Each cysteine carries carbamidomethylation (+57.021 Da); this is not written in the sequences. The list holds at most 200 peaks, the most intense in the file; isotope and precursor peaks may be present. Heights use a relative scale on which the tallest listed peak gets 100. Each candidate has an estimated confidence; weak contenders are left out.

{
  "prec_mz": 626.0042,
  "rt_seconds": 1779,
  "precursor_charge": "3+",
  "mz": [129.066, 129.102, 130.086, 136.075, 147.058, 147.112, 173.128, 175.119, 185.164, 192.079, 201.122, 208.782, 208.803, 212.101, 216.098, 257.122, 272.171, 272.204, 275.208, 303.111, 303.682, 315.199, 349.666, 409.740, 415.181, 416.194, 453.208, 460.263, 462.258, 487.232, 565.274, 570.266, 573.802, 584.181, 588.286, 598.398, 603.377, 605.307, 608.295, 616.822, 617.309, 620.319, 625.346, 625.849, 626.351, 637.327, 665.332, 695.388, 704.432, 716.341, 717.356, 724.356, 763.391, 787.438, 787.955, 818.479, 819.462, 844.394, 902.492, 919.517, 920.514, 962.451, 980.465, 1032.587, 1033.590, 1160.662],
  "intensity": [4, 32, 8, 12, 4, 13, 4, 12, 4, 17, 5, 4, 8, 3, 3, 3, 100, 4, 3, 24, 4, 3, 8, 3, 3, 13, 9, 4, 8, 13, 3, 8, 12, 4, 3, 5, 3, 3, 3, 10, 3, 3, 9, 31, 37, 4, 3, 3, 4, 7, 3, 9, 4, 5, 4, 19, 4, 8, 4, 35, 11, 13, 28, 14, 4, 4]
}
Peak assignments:
y1 +K	147.11
y2 +K	275.21
y5 +SQL	603.38
y6 +T	704.43
y7 +N	818.48
y7^2	409.74
y8 +T	919.52
y8^2	460.26
y9 +L	1032.59
y10 +Q	1160.66
y12^2 +TQ	695.39
y14^2 +LA	787.44
b2 +[+43.0058]-MQ	303.11
b3 +L	416.19
b4 +A	487.23
b5 +T	588.29
b6 +Q	716.34
b7 +Q	844.39
y1-18	129.10
y1-17	130.09
y8-17	902.49
b5-18	570.27
a1	147.06
precursor-17^3	620.32
y8 iso1	920.51
y9 iso1	1033.59
Peptide call: [+43.0058]-MQLATQQLTNTSQLKK - 0.90
Modified residues: carbamylation on the N-terminus
Chemical formula: C78H138N24O27S
Calculated mass: 1874.9884 Da
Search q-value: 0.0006
Protein: Large ribosomal subunit protein uL29 (rpmC, A0A081V0X8)
Protein positions: 30-45
Residues whose order the peaks leave open: M1-Q2, S12-L14

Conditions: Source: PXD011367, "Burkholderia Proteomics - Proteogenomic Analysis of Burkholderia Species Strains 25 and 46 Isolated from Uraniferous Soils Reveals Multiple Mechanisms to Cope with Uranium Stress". Taxon: Burkholderia sp. H5.7(2011). Sample conditions: strain: SRS-46; genome: SAMN08567954; material: cells; treatment: uranyl nitrate; dose: 1000 µM uranium; time: 1 day; medium: 4 M medium with 0.04% yeast extract. Proteins were proteolysed with trypsin. Spectra were acquired on Q Exactive.